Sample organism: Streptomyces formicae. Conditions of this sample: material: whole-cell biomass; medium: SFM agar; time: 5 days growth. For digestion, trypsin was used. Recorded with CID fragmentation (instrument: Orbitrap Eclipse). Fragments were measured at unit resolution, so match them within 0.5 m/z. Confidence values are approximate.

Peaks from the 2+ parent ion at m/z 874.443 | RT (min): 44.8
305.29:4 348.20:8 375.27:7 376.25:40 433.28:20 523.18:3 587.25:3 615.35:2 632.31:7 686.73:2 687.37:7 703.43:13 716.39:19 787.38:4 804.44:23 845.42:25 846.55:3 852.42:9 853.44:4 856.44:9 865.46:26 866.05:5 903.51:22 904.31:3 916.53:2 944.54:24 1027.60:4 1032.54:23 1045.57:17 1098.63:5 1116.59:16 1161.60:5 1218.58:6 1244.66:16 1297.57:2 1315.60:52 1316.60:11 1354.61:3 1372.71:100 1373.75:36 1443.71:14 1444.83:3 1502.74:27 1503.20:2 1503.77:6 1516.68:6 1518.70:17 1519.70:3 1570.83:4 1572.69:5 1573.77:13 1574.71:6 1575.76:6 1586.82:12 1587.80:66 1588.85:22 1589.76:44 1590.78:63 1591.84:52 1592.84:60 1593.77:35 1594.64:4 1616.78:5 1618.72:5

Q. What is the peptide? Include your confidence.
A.
  [TMTpro]-AGPGEEVTAQEEAR [confident]

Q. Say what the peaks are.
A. a1 = 348.20, y3 = 375.27, b1 = 376.25, b2 = 433.28, b4 = 587.25, y5-NH3 = 615.35, y5 = 632.31, y13++ = 686.73, y6 = 703.43, b5 = 716.39, y7-NH3 = 787.38, y7 = 804.44, b6 = 845.42, b6 iso1 = 846.55, precursor-H2O++ = 865.46, y8 = 903.51, y8 iso1 = 904.31, a7 = 916.53, b7 = 944.54, b8-H2O = 1027.60, y9 = 1032.54, b8 = 1045.57, b9-H2O = 1098.63, b9 = 1116.59, y10 = 1161.60, y11 = 1218.58, b10 = 1244.66, y12-H2O = 1297.57, y12 = 1315.60, y12 iso1 = 1316.60, y13-H2O = 1354.61, y13 = 1372.71, b12 = 1502.74, b13 = 1573.77, b13 iso1 = 1574.71

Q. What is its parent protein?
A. Dihydropteroate synthase (folP, A0ABY3WKW8), residues 65 to 78 (shared; other genes: 1).

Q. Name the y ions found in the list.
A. y3, y5, y6, y7, y8, y9, y10, y11, y12 and y13.